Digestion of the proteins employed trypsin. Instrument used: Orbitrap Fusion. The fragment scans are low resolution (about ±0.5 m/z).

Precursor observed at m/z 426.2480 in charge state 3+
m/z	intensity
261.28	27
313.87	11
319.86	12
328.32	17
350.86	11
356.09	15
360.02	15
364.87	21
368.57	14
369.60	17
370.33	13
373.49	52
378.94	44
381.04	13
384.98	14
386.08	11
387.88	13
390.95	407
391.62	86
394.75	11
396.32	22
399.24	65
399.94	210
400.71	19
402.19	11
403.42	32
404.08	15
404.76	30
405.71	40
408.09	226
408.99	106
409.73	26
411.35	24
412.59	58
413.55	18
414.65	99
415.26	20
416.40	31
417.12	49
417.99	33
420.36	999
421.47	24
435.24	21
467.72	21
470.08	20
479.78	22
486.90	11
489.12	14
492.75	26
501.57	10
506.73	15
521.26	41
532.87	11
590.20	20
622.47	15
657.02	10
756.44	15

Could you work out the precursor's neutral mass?
Neutral mass = 3 × (m/z − 1.00728) = 1275.722 Da.

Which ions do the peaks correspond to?
420.36 [precursor-H2O³⁺], 408.09 [y3], 378.94 [b7²⁺], 521.26 [y4], 435.24 [b8²⁺]

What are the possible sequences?
LKEVANTIFNK, strong

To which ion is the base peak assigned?
The peak at m/z 420.36 is the ion precursor-H2O³⁺, which here means the whole peptide after loss of water.

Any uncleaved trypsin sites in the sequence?
1, on the C-terminal side of K2.